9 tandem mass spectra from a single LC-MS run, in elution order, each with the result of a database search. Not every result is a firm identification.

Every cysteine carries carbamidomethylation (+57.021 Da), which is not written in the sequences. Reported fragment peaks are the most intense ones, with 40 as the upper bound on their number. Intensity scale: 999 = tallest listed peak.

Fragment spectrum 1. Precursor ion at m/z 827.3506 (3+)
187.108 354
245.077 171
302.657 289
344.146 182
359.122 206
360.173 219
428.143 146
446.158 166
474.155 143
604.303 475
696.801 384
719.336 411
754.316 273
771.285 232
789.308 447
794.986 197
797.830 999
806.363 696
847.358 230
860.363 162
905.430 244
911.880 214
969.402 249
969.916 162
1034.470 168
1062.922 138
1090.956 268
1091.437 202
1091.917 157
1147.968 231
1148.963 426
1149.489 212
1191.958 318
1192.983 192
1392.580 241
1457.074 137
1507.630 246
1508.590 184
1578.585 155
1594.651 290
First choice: VSNGGEDEVSNGGEDEVSN[Deamidated]GREDK
Match confidence: 90%
Alternative assignments: none in contention
Labelled peaks:
604.303: y5
302.657: y5²⁺
719.336: y6 +N[Deamidated]
360.173: y6²⁺
806.363: y7 +S
905.430: y8 +V
1034.470: y9 +E
1149.489: y10 +D
1392.580: y13 +GGE
696.801: y13²⁺
187.108: b2 +VS
771.285: b8-NH3
344.146: DEV internal
359.122: GGED internal

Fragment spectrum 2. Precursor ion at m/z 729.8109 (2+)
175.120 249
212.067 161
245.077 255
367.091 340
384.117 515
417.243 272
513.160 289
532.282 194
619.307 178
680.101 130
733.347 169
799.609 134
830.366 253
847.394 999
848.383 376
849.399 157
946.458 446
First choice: N[Ammonia-loss]NGDEVNNSDIER
Match confidence: 35%
Alternative assignments: NN[Ammonia-loss]GDEVNNSDIER (confidence 35%)
The doubt is over which residue is modified.
Labelled peaks (top candidate):
175.120: y1 +R
417.243: y3 +IE
532.282: y4 +D
619.307: y5 +S
733.347: y6 +N
847.394: y7 +N
946.458: y8 +V
212.067: b2 +N[Ammonia-loss]N
384.117: b4 +GD
513.160: b5 +E
830.366: y7-NH3
367.091: b4-NH3
245.077: DE internal

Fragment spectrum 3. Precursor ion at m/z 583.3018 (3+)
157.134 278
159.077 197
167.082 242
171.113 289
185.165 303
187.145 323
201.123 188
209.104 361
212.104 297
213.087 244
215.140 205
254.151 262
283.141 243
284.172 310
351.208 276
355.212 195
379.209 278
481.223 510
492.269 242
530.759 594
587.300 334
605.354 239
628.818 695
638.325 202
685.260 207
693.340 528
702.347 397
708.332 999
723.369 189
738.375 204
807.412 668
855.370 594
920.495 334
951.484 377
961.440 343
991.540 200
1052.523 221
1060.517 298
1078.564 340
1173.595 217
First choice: VLETHEDHVITEVLN
Match confidence: 50%
Alternative assignments: none in contention
Labelled peaks:
961.440: b8
481.223: b8²⁺
1060.517: b9 +V
530.759: b9²⁺
1173.595: b10 +I
587.300: b10²⁺
702.347: b12²⁺ +TE
628.818: b11-H2O²⁺
693.340: b12-H2O²⁺
185.165: a2

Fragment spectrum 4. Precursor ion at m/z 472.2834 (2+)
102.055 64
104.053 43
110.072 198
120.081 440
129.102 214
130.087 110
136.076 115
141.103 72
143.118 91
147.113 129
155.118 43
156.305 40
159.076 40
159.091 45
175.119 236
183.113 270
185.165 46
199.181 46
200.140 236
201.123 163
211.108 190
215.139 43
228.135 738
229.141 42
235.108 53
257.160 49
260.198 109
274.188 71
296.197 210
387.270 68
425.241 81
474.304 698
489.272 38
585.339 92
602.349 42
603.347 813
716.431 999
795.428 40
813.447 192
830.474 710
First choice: INIESLVR
Match confidence: 99%
Alternative assignments: none in contention
Labelled peaks:
175.119: y1 +R
274.188: y2 +V
387.270: y3 +L
474.304: y4 +S
603.347: y5 +E
716.431: y6 +I
830.474: y7 +N
228.135: b2 +IN
257.160: y2-NH3
229.141: y4-NH3²⁺
585.339: y5-H2O
813.447: y7-NH3
211.108: b2-NH3
200.140: a2
183.113: SL-H2O internal
201.123: SL internal
102.055: immonium E

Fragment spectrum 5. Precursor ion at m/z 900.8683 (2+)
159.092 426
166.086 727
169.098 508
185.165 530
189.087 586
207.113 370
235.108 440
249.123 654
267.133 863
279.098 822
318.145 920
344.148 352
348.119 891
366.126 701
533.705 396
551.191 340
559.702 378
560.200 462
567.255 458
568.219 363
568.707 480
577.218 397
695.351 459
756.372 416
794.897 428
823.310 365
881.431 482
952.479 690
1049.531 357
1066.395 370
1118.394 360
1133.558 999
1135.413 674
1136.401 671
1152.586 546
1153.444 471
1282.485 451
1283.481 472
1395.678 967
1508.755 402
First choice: NNHNNDNNESFFSTF
Match confidence: 85%
Alternative assignments: none in contention
Labelled peaks:
166.086: y1 +F
267.133: y2 +T
823.310: b7
1066.395: b9 +NE
533.705: b9²⁺
1153.444: b10 +S
577.218: b10²⁺
249.123: y2-H2O
1135.413: b10-H2O
1136.401: b10-NH3
568.219: b10-H2O²⁺
568.707: b10-NH3²⁺
1282.485: b11-H2O
1283.481: b11-NH3

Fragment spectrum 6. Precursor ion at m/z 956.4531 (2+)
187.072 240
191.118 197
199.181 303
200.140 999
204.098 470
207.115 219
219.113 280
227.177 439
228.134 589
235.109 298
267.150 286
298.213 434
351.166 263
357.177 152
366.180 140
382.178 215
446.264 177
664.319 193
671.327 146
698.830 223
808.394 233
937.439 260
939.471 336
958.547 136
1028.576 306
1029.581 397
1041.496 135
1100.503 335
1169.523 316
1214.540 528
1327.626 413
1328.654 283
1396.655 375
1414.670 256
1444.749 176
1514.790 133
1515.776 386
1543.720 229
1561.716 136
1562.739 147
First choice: NIETNVHEYNISFFAN
Match confidence: 99%
Alternative assignments: none in contention
Labelled peaks:
204.098: y2 +AN
351.166: y3 +F
228.134: b2 +NI
357.177: b3 +E
808.394: b7
937.439: b8 +E
1100.503: b9 +Y
1214.540: b10 +N
1327.626: b11 +I
664.319: b11²⁺
1414.670: b12 +S
1561.716: b13 +F
187.072: y2-NH3
1396.655: b12-H2O
698.830: b12-H2O²⁺
1543.720: b13-H2O
200.140: a2
191.118: FA-CO internal
207.115: SF-CO internal
219.113: FA internal
235.109: SF internal
366.180: VHE internal
382.178: SFF internal

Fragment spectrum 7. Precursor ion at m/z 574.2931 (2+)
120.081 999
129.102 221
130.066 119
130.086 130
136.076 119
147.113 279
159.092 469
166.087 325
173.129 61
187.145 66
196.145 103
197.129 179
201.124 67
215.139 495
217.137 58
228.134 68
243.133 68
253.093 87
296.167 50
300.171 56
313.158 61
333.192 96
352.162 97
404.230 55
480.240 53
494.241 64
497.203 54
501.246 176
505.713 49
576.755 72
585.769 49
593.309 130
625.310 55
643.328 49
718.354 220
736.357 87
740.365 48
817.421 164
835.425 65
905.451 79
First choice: EIAAVHDVFF
Match confidence: 60%
Alternative assignments: none in contention
Labelled peaks:
166.087: y1 +F
313.158: y2 +F
905.451: y8
243.133: b2 +EI
736.357: b7
835.425: b8 +V
718.354: b7-H2O
817.421: b8-H2O
215.139: a2
253.093: HD internal
352.162: VHD internal
120.081: immonium F

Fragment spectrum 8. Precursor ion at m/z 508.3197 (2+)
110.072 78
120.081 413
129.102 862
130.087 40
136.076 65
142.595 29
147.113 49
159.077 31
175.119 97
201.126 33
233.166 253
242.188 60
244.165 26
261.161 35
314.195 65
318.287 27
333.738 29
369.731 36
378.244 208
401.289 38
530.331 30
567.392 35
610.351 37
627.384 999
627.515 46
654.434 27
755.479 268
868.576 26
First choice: FLKPELLR
Match confidence: 99%
Alternative assignments: none in contention
Labelled peaks:
175.119: y1 +R
401.289: y3 +LL
530.331: y4 +E
627.384: y5 +P
314.195: y5²⁺
755.479: y6 +K
378.244: y6²⁺
261.161: b2 +FL
610.351: y5-NH3
369.731: y6-NH3²⁺
233.166: a2
242.188: LK internal
120.081: immonium F

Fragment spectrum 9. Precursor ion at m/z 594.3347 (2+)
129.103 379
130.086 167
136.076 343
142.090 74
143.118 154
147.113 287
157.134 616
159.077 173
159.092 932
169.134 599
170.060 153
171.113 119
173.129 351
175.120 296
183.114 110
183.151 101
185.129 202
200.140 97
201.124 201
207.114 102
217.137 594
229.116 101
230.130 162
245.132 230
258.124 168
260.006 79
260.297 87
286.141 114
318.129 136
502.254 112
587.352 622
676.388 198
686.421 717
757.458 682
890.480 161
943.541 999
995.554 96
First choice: LMWAVAEIVR
Match confidence: 99%
Alternative assignments: none in contention
Labelled peaks:
175.120: y1 +R
587.352: y5
686.421: y6 +V
757.458: y7 +A
943.541: y8 +W
245.132: b2 +LM
502.254: b4 +WA
217.137: a2
143.118: AV-CO internal
171.113: AV internal
230.130: WA-CO internal
258.124: WA internal
318.129: MW internal
159.092: immonium W

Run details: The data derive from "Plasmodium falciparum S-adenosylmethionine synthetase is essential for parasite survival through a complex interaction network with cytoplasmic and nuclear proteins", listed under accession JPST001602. Sample conditions: organism: Plasmodium falciparum; strain: NF54; extract: streptavidin pull-down of biotinylated proteins; method: nanoLC-MS/MS Orbitrap Exploris 480 DDA positive mode. Proteins were cut into peptides with trypsin. Dissociation method: HCD.